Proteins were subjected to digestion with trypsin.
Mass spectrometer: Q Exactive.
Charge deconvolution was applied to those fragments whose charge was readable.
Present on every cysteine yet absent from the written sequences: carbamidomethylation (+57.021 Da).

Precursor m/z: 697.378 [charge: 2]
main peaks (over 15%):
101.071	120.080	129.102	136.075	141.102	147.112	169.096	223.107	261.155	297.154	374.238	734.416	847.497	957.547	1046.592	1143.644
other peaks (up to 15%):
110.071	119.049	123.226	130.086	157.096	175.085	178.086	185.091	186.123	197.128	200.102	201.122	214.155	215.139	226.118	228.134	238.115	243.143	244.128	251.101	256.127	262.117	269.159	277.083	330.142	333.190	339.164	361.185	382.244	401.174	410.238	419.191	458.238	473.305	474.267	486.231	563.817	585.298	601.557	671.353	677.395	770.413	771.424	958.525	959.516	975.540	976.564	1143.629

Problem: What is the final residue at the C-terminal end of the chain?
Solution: K (lysine).

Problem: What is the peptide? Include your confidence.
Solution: YSPAQIGGFVLNK - near certain

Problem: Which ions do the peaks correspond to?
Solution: 101.071 -> imm. Q, 120.080 -> imm. F, 129.102 -> y1-H2O, 130.086 -> y1-NH3, 136.075 -> imm. Y, 141.102 -> internal-PA-CO, 147.112 -> y1, 157.096 -> internal-SP-CO, 169.096 -> internal-PA, 185.091 -> internal-SP, 200.102 -> internal-AQ, 223.107 -> a2, 228.134 -> internal-LN, 238.115 -> internal-SPA-H2O, 243.143 -> y2-H2O, 244.128 -> y2-NH3, 251.101 -> b2, 256.127 -> internal-SPA, 261.155 -> y2, 262.117 -> internal-GGF, 297.154 -> internal-PAQ, 330.142 -> b3-H2O, 361.185 -> internal-GGFV, 374.238 -> y3, 410.238 -> internal-PAQI, 419.191 -> b4, 473.305 -> y4, 474.267 -> internal-FVLN, 563.817 -> y11-NH3++, 677.395 -> y6, 734.416 -> y7, 847.497 -> y8, 958.525 -> y9-NH3, 1046.592 -> y10, 1143.644 -> y11

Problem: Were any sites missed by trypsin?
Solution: No site was missed.

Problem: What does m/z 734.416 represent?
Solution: The peak at m/z 734.416 is y7: the last 7 residues (GGFVLNK), charge 1+.

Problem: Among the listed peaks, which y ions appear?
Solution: y1, y2, y3, y4, y6, y7, y8, y10 and y11.